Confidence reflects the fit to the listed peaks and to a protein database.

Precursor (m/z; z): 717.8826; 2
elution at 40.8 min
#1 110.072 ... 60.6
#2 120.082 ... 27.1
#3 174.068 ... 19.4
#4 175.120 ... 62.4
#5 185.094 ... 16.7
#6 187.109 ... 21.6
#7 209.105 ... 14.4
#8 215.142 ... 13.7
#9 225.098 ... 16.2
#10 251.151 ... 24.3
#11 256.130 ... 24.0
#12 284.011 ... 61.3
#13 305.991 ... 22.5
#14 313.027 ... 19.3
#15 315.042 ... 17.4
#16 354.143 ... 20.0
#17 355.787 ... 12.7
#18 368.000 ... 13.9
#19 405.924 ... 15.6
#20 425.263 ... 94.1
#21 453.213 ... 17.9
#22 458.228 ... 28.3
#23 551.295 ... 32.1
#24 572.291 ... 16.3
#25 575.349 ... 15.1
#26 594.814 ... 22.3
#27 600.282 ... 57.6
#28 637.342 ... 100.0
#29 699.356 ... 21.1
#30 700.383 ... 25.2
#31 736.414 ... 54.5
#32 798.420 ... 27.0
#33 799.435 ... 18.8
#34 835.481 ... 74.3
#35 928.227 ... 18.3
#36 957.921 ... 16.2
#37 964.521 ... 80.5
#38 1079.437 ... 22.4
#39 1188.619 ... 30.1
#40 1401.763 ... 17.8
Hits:
#1 VFSHEVVPDHLR - secure
Theoretical neutral mass: 1433.7415 Da; Mass error: +6.3 ppm; Share of listed intensity explained: 65%; Bond coverage: 8 of 11; Protein match: Mediator of RNA polymerase II transcription subunit 8 (MED8, Q96G25); Residues: 99-110; Precursor neutral mass: 1433.751 Da; Order not shown by the fragments: V1-F2, P8-D9, H10-L11
Assigned peaks:
m/z 637.342: y5
m/z 425.263: y3
m/z 964.521: y8
m/z 835.481: y7
m/z 175.120: y1
m/z 110.072: imm. H
m/z 600.282: b5
m/z 736.414: y6
m/z 551.295: y9++
m/z 1188.619: y10
m/z 120.082: imm. F
m/z 798.420: b7
m/z 251.151: internal HL
m/z 594.814: y10++
m/z 699.356: b6
m/z 354.143: internal SHE
m/z 453.213: internal SHEV
m/z 225.098: internal SH

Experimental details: Organism(s): Homo sapiens. Spectra were acquired by HCD fragmentation.